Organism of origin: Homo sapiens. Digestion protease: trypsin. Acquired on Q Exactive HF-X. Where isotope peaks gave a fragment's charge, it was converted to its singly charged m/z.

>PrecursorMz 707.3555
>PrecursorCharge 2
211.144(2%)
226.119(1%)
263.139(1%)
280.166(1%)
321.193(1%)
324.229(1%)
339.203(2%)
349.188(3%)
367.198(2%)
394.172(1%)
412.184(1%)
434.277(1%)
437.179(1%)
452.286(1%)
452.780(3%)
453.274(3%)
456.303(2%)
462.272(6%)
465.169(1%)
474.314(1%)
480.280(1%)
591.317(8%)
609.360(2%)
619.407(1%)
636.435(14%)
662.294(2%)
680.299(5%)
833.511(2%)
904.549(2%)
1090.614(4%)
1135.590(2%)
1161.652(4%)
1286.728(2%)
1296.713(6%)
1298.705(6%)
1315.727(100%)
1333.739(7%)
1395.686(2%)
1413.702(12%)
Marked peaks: 636.44 y5 | 1413.70 parent | 680.30 b9-H3PO4 | 1090.61 y11-H3PO4 | 1161.65 y12-H3PO4 | 453.27 y9-H3PO4 2+ isotope | 452.78 y9-H3PO4 2+ | 833.51 y8-H3PO4 | 904.55 y9-H3PO4 | 1135.59 b13-H3PO4 | 226.12 b3 | 619.41 y5-NH3 | 394.17 b5-H2O | 412.18 b5
Putative peptide: GPAGEAGAS(ph)PPVR(+6)R(+6)
How sure: high
Mods: phosphorylation on S9, a heavy SILAC label on R13 and a heavy SILAC label on R14
Elemental formula: C43[13C]12H93N20O21P
Theoretical neutral mass: 1412.6964 Da
Precursor error: +0.0 ppm
Explained intensity: 25%
Bond coverage: 3 of 13
Protein match: Beta-2-syntrophin (SNTB2, Q13425)
Residues whose order the peaks leave open: G1-A3, G4-E5, A6-S9, P10-R14